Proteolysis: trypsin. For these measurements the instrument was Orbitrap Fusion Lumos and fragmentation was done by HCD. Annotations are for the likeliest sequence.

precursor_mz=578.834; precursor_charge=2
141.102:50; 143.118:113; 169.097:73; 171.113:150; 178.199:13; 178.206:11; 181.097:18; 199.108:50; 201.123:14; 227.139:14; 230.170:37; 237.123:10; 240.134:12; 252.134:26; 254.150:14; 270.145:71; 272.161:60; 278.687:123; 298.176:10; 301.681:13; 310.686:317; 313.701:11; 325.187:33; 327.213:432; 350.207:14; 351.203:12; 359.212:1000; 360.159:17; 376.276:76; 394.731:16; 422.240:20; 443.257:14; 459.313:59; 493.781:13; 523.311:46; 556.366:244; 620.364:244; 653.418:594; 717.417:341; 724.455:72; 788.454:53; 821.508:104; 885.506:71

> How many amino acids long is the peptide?
9 amino acid residues.

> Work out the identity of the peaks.
141.102 = internal PA-CO, 143.118 = a2, 169.097 = internal PA, 171.113 = b2, 181.097 = internal TP-H2O, 199.108 = internal TP, 201.123 = internal VT, 230.170 = whole tag, 252.134 = internal TPA-H2O, 254.150 = b3-H2O, 270.145 = internal TPA, 272.161 = b3, 298.176 = internal VTP, 327.213 = y4-CH4SO 2+, 351.203 = b4-H2O, 359.212 = y4 2+, 376.276 = y1, 394.731 = y5 2+, 422.240 = b5-H2O, 443.257 = y6 2+, 459.313 = y2-CH4SO, 493.781 = y7 2+, 523.311 = y2, 556.366 = y3-CH4SO, 620.364 = y3, 653.418 = y4-CH4SO, 717.417 = y4, 724.455 = y5-CH4SO, 788.454 = y5, 821.508 = y6-CH4SO, 885.506 = y6

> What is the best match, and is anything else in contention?
AVTPAPPM[Oxidation]K[TMT6plex]
Probability correct: 0.99

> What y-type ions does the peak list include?
y1, y2, y3, y4, y5, y6 and y7.

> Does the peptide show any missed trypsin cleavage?
Missed cleavages: none.

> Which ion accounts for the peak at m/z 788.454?
You are looking at y5 at m/z 788.454, which corresponds to the last 5 residues (APPMK), charge 1+.